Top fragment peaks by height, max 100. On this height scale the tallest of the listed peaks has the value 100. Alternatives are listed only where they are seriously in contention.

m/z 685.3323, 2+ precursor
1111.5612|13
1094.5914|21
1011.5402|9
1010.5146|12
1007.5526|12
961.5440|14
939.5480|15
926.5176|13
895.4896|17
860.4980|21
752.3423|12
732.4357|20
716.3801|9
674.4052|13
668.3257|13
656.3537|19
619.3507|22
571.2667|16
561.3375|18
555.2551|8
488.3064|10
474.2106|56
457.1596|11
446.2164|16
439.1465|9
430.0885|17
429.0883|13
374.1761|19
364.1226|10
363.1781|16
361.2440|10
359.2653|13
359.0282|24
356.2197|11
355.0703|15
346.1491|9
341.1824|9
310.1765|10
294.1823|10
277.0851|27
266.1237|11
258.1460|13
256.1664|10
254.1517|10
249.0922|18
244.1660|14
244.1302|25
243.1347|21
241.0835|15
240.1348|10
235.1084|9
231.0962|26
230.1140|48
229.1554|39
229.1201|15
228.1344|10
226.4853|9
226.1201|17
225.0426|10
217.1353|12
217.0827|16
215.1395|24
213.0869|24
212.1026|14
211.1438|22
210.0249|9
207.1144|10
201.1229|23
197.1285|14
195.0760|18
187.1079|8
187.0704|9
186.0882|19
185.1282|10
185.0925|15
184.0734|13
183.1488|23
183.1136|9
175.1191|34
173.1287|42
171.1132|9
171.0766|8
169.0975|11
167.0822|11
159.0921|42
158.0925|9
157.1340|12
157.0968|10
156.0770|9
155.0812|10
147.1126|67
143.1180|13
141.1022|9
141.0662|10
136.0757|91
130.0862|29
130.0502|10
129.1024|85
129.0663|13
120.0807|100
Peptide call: EETDYLMELVK
Estimated confidence: confident, 99%
PTMs: none
Chemical formula: C60H96N12O22S
Monoisotopic mass: 1368.6483 Da
Bonds covered: 8 of 10
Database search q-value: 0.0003
Observed mass: 1368.650 Da
Fragment annotation:
y1	147.1126
y3	359.2653
y4	488.3064
y5	619.3507
y5++	310.1765
y6	732.4357
y7	895.4896
y8	1010.5146
y9	1111.5612
y1-H2O	129.1024
y1-NH3	130.0862
y2-NH3	229.1554
b2-H2O	241.0835
b4-H2O	457.1596
a2	231.0962
int(LME)	374.1761
imm(Y)	136.0757
Another precursor seems to contribute: M(+15.99)ESFWLAETLK (2+), giving b2 277.0851, y3 361.2440, y6 674.4052, y8 1007.5526, y9 1094.5914

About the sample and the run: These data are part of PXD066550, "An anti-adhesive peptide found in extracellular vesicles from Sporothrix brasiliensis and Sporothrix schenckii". Derived from Sporothrix sp. EVs lyophilized, bead-lysed in 8 M urea, reduced (DTT), alkylated (iodoacetamide), trypsin-digested, stage-tip desalted; nanoLC C18 90-min gradient on Orbitrap Exploris 480, DDA with HCD. Digested with trypsin. The mass spectrometer used was Orbitrap Exploris 480, with HCD as the fragmentation method.